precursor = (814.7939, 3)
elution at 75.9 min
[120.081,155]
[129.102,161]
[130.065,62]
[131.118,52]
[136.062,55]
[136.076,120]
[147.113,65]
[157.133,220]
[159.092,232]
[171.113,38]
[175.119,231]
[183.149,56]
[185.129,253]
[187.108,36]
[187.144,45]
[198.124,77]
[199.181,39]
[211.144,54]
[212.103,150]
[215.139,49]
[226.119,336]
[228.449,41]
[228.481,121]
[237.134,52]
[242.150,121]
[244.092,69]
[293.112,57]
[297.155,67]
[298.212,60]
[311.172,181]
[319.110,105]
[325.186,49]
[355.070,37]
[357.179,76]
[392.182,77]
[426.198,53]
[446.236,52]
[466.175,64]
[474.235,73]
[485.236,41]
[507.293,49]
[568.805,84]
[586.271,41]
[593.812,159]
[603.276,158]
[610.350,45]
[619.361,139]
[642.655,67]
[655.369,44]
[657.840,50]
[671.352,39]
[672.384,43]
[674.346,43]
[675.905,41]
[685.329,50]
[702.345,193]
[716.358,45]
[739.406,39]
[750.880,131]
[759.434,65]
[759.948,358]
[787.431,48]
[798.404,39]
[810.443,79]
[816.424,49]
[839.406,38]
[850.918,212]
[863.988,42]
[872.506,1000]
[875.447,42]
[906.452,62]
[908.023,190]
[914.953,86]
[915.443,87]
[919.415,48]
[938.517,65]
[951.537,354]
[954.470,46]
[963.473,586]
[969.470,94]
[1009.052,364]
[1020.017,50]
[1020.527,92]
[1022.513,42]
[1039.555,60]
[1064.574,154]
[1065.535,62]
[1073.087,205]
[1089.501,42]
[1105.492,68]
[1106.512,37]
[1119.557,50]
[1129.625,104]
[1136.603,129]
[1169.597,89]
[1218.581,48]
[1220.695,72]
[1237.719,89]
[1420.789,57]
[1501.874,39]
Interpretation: ALLQDSAPQPALPQVQIPFPRR
Certainty: very high, 99%
Formula: C111H180N32O30
Monoisotopic mass: 2441.3543 Da
Share of listed intensity explained: 40%
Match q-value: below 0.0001
Protein's organism: Homo sapiens
Observed mass: 2441.360 Da
Stretches of unproven order: A1-L2, P8-Q9, P10-A11, P13-R21
Marked peaks: Imm-F (120.081), a2 (157.133), y1 (175.119), b2 (185.129), APQ internal (297.155), b3 (298.212), PQV internal (325.186), LQD internal (357.179), PQPAL internal (507.293), y10++ (619.361), y5-NH3 (655.369), y11++ (675.905), y13++ (759.948), y15-NH3++ (863.988), y15++ (872.506), y16++ (908.023), y17++ (951.537), y18++ (1009.052), y19-NH3++ (1064.574), y19++ (1073.087), y20++ (1129.625), y10-NH3 (1220.695), y10 (1237.719), y13-NH3 (1501.874)

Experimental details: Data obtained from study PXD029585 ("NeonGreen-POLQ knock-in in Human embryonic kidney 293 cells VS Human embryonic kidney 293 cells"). Sampled organism(s): Homo sapiens. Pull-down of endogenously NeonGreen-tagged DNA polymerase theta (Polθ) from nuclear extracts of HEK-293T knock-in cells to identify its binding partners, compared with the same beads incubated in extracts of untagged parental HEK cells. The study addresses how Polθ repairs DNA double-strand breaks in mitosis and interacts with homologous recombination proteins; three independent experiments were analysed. The sample: strain: HEK-293T; material: nuclear extract; extract: mNeonGreen-Trap immunoprecipitation. Cleavage enzyme: trypsin. Mass spectrometer Orbitrap Exploris 480, fragmentation HCD.